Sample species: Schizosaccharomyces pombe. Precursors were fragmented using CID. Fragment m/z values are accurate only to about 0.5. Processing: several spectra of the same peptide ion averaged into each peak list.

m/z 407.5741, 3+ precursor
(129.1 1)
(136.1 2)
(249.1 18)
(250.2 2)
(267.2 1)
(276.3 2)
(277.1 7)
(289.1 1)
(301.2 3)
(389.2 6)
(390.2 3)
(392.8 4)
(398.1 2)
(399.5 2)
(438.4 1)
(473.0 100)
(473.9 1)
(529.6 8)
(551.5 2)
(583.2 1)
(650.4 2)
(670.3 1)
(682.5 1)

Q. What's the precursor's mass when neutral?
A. 1219.700 Da. Working: subtract the proton mass 1.00728 from the m/z, then multiply by 3.

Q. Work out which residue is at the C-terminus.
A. K (lysine).

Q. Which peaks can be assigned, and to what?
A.
650.4  y(5)+
399.5  y(6)++ +F
473.0  y(7)++ +F
277.1  b(2)+ +YI
670.3  b(5)+ +FFV
249.1  a(2)+

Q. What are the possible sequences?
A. YIFFVLYKK
Est. probability: 99%

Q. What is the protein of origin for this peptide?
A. Protein wos2 (wos2, Q11118), residues 82 to 90.

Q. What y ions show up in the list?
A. y5, y6 and y7.

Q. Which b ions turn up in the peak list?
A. b2 and b5.

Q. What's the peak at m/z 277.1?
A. The ion observed at m/z 277.1 is b(2)+. It represents the first 2 residues (YI), charge 1+.